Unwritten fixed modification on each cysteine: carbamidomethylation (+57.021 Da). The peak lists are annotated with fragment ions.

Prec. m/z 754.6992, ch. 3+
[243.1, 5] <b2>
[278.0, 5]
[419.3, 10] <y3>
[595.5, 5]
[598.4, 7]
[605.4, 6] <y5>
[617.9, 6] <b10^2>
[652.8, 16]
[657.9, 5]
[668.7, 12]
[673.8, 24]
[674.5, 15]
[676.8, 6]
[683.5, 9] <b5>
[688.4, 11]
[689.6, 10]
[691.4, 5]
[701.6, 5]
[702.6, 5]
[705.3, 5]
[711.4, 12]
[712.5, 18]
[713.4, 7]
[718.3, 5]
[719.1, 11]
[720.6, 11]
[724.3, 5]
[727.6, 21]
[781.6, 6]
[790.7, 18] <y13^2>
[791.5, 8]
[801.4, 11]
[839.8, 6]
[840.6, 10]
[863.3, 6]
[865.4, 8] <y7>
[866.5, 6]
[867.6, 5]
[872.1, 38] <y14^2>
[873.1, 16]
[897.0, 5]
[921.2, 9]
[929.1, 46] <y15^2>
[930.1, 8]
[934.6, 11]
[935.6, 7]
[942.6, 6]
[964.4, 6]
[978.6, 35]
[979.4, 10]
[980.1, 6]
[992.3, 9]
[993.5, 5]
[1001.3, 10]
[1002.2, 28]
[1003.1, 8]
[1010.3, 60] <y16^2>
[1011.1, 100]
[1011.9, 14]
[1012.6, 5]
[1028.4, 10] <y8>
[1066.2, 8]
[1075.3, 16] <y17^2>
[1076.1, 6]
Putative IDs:
1. LEYNYNSHNVYIM[+15.9949]ADK[+8.0142]QK[+8.0142], secure, 99%
Mods: oxidation on M13, a heavy SILAC label on K16 and a heavy SILAC label on K18; Chemical formula: C87[13C]12H148N22[15N]4O32S; Monoisotopic mass: 2261.0758 Da; Mass error: +0.0 ppm; Measured neutral mass: 2261.076 Da; Stretches of unproven order: N6-V10, I12-M13, A14-D15, K16-K18

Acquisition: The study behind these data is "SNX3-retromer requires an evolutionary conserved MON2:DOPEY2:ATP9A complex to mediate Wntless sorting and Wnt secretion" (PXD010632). organism=Homo sapiens. Recorded for this sample: strain: RPE-1; material: cell lysate; extract: GFP nanotrap immunoprecipitation; silac channels: GFP (light), GFP-SNX3 (medium), GFP-SNX12 (heavy). The enzyme used for digestion was trypsin. These are CID spectra acquired on LTQ Orbitrap Velos. MS2 resolution: low (0.5 m/z tolerance).